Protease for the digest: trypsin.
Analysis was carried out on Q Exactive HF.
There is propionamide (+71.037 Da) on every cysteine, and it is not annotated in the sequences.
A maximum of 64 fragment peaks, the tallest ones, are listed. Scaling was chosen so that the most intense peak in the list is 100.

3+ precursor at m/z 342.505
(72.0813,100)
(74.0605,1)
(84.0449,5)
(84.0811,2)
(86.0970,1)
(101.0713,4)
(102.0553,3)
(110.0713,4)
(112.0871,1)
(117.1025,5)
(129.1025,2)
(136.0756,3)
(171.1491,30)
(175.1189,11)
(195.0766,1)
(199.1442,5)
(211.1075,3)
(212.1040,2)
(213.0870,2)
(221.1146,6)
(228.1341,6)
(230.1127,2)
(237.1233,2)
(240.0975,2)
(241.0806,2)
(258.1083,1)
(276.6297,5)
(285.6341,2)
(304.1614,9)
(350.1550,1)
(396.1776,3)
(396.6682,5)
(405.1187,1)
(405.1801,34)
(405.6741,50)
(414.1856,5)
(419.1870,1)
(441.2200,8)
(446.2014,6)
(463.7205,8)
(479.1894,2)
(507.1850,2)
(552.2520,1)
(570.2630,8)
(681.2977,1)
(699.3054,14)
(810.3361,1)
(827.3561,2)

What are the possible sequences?
VVQEEHER (99%)

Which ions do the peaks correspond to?
72.0813  imm(V)
84.0449  imm(E-H2O)
101.0713  imm(Q)
102.0553  imm(E)
110.0713  imm(H)
112.0871  imm(R-NH3)
171.1491  a(2)
175.1189  y(1)
199.1442  b(2)
221.1146  y(3)²⁺
228.1341  internal VQ
230.1127  internal QE-CO
240.0975  internal QE-H2O
258.1083  internal QE
276.6297  y(4)-H2O²⁺
285.6341  y(4)²⁺
304.1614  y(2)
350.1550  y(5)²⁺
405.1801  y(6)-H2O²⁺
405.6741  y(6)-NH3²⁺
414.1856  y(6)²⁺
441.2200  y(3)
463.7205  y(7)²⁺
552.2520  y(4)-H2O
570.2630  y(4)
681.2977  y(5)-H2O
699.3054  y(5)
810.3361  y(6)-NH3
827.3561  y(6)

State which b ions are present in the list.
b2.

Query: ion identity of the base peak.
m/z 72.0813 is due to imm(V), that is, the immonium ion of valine.

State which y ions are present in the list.
y1, y2, y3, y4, y5, y6 and y7.

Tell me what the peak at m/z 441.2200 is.
m/z 441.2200 corresponds to y(3), i.e. the last 3 residues (HER), charge 1+.